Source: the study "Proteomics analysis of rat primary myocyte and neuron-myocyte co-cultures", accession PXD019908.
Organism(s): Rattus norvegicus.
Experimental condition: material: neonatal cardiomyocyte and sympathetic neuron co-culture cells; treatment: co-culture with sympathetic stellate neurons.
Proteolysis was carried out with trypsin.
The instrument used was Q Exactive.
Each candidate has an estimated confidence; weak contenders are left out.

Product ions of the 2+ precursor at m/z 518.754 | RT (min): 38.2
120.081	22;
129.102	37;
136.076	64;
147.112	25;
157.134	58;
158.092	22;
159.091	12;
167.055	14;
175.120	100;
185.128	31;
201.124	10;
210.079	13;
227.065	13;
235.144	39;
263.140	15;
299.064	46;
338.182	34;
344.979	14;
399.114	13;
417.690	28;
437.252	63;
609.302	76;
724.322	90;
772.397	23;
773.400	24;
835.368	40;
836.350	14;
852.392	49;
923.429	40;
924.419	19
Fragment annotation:
- 175.120: y1
- 338.182: y2
- 437.252: y3
- 609.302: y5
- 724.322: y6
- 852.392: y7
- 923.429: y8
- 185.128: b2
- 158.092: y1-NH3
- 835.368: y7-NH3
- 417.690: y7-H2O++
- 157.134: a2
- 235.144: VY-CO internal
- 263.140: VY internal
- 136.076: imm. Y
Peptide candidates:
#1 LAQDGDVYR (prob. 0.99)
PTMs: none
Formula: C44H69N13O16
Calculated mass: 1035.4985 Da
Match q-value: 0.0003
Protein: Obscurin, cytoskeletal calmodulin and titin-interacting RhoGEF (Obscn, A0A0G2JUP3)
Species: Rattus norvegicus
Residues whose order the peaks leave open: G5-D6